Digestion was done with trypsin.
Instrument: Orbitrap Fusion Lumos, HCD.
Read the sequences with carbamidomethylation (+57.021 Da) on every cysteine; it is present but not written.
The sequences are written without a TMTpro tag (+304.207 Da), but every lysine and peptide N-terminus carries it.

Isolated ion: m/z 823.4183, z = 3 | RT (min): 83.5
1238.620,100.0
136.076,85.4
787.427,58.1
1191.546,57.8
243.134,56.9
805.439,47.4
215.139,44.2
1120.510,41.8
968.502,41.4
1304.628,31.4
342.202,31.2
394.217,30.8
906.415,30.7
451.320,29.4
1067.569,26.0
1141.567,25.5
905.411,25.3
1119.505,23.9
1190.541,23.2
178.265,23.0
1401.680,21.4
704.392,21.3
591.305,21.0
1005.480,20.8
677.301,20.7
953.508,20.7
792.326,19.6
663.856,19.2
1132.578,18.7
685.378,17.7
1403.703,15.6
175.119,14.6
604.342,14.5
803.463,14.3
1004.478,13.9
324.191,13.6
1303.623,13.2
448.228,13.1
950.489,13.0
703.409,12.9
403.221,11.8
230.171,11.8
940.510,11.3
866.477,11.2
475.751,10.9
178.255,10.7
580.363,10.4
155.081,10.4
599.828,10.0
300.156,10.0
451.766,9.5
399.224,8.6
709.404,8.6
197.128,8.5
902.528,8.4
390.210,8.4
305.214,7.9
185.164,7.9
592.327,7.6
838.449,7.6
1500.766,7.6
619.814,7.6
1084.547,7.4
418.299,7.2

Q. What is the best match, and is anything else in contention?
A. DGGGLTYVYPGMSYVTLGGTR, firm, 99%

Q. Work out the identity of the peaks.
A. 175.119 = y1; 390.210 = y4; 604.342 = y6; 703.409 = y7; 866.477 = y8; 953.508 = y9; 1084.547 = y10; 1141.567 = y11; 1238.620 = y12; 619.814 = y12^2+; 1401.680 = y13; 1500.766 = y14; 591.305 = b4; 704.392 = b5; 805.439 = b6; 968.502 = b7; 1067.569 = b8; 787.427 = b6-18; 950.489 = b7-18; 940.510 = a7; 155.081 = internal-PG; 197.128 = internal-LT-18; 215.139 = internal-LT; 136.076 = Y immonium; 305.214 = whole tag

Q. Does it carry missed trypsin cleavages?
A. No missed cleavages.